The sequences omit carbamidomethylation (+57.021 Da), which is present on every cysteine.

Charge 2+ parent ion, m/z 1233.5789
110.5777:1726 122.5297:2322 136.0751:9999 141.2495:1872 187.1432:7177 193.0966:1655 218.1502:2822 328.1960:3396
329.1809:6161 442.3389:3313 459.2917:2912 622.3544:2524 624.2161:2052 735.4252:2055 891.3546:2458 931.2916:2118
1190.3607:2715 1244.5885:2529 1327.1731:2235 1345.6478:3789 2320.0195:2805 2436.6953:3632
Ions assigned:
| m/z | ion |
|---|---|
| 218.15 | y(2) +AK |
| 459.29 | y(4) +LQ |
| 622.35 | y(5) +Y |
| 1244.59 | y(10) |
| 1345.65 | y(11) +T |
| 329.18 | b(4) |
| 2320.02 | b(22) |
| 328.20 | y(3)-H2O |
| 891.35 | b(10)-H2O |
| 187.14 | a(2) |
| 136.08 | imm Y |
Putative IDs: {"TLGGYGDGGMIVTNSEEYYLQAK": 0.90}
PTMs: none | Elemental formula: C108H164N26O38S | Monoisotopic mass: 2465.1421 Da | Error: +0.5 ppm | Intensity explained: 64% | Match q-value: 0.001 | Protein match: Pleiotropic regulatory protein (HMPREF9195_00283, A0AA87NSC9) | Position in protein: 191-213 | Stretches of unproven order: T1-G4, Y5-V12, N14-Y18, L20-Q21

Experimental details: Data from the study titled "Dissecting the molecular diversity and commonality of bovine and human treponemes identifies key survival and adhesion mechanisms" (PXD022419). Conditions of this sample: material: cell pellet. Protein digestion was performed with trypsin. Recorded on Q Exactive.